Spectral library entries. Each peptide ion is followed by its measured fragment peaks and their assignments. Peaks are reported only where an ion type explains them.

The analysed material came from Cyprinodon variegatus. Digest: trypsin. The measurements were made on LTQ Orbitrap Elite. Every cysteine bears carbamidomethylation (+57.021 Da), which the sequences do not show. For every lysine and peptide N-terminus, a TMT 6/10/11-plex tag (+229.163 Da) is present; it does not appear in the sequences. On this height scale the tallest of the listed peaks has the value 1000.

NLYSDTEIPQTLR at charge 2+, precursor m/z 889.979
158.092, 184 <y1-NH3>
175.119, 753 <y1>
230.170, 1000 <tag ion>
316.218, 312 <a1>
327.166, 303 <int PQT>
344.214, 960 <b1>
429.304, 351 <a2>
457.297, 702 <b2>
597.334, 378 <y5-NH3>
614.361, 330 <y5>
620.360, 171 <b3>
727.443, 503 <y6>
822.417, 584 <b5>
923.461, 182 <b6>
957.537, 771 <y8>
1052.505, 809 <b7>
1159.588, 275 <y10>
Conf.: 99%

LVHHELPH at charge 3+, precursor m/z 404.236
110.071, 1000 <imm H>
156.077, 342 <y1>
230.170, 210 <tag ion>
235.119, 134 <y2-H2O>
239.114, 73 <int HE-CO>
249.099, 25 <int HE-H2O>
253.130, 233 <y2>
267.109, 113 <int HE>
275.125, 18 <int HH>
315.260, 151 <a1>
343.254, 379 <b1>
362.182, 98 <int HEL-H2O>
380.193, 45 <int HEL>
414.328, 85 <a2>
442.323, 329 <b2>
477.245, 18 <y4-H2O>
551.386, 104 <a3>
579.382, 347 <b3>
632.316, 61 <y5>
688.445, 110 <a4>
716.437, 102 <b4>
817.488, 50 <a5>
845.482, 114 <b5>
Conf.: 99%

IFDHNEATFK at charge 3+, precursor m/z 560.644
110.071, 623 <imm H>
120.081, 57 <imm F>
230.170, 315 <tag ion>
315.259, 73 <a1>
343.254, 113 <b1>
376.276, 280 <y1>
490.323, 86 <b2>
493.252, 48 <b6++>
523.344, 190 <y2>
605.349, 1000 <b3>
624.392, 201 <y3>
695.429, 129 <y4>
714.415, 209 <a4>
724.396, 38 <b4-H2O>
742.408, 309 <b4>
824.474, 54 <y5>
856.450, 220 <b5>
968.466, 80 <b6-NH3>
Conf.: 99%

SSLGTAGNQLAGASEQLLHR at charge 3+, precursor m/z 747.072
101.071, 161 <imm Q>
110.071, 187 <imm H>
172.071, 146 <int GN>
175.119, 358 <y1>
230.171, 435 <tag ion>
243.109, 142 <int NQ>
295.152, 210 <y2-NH3>
312.178, 265 <y2>
317.203, 121 <b1>
345.142, 114 <int SEQ>
404.233, 163 <b2>
517.319, 269 <b3>
538.347, 144 <y4>
574.339, 461 <b4>
647.390, 185 <a5>
657.377, 432 <b5-H2O>
666.405, 190 <y5>
675.386, 823 <b5>
803.447, 723 <b7>
882.477, 245 <y7>
917.488, 538 <b8>
1010.536, 858 <y9>
1045.545, 219 <b9>
1081.574, 1000 <y10>
1194.657, 333 <y11>
Conf.: 99%

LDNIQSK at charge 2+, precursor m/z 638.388
230.170, 1000 <tag ion>
315.260, 152 <a1>
343.254, 119 <b1>
376.275, 137 <y1>
458.281, 376 <b2>
463.308, 189 <y2>
544.329, 96 <a3>
572.324, 379 <b3>
574.341, 45 <y3-NH3>
591.367, 193 <y3>
657.414, 192 <a4>
685.410, 168 <b4>
704.451, 66 <y4>
785.471, 54 <a5>
813.467, 128 <b5>
818.494, 114 <y5>
933.522, 87 <y6>
1275.768, 546 <parent>
Conf.: 99%